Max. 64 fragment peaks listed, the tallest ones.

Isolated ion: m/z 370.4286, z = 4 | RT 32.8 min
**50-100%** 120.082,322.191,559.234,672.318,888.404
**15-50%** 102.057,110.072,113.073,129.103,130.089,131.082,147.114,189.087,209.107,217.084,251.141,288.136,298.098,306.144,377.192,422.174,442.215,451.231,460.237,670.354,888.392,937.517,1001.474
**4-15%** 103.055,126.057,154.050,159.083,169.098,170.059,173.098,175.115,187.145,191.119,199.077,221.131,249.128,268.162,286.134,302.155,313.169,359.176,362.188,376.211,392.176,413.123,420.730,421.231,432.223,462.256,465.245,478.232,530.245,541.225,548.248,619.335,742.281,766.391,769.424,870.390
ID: GTFATLSELHC[Carbamidomethyl]DK
Confidence in the match: confident, 99%
Modified residues: carbamidomethylation on C11 | Monoisotopic mass: 1477.6871 Da | Explained intensity: 43% | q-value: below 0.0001 | Source protein: Hemoglobin subunit beta (HBB, P68871) | Location: 84-96 | Species: Homo sapiens | Observed mass: 1477.685 Da
Marked peaks:
147.114: y1
422.174: y3
559.234: y4
672.318: y5
888.392: y7
1001.474: y8
306.144: b3
478.232: b5
129.103: y1-H2O
130.089: y1-NH3
541.225: y4-H2O
392.176: y6-H2O^2+
870.390: y7-H2O
288.136: b3-H2O
359.176: b4-H2O
131.082: a2
413.123: internal-HC[Carbamidomethyl]D
102.057: E immonium
110.072: H immonium
120.082: F immonium

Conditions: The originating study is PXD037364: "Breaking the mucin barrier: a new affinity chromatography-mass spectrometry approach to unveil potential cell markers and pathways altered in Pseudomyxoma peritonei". The study covers Homo sapiens and Trypanosoma cruzi cruzi. Enzyme: trypsin. MS used: TripleTOF 6600.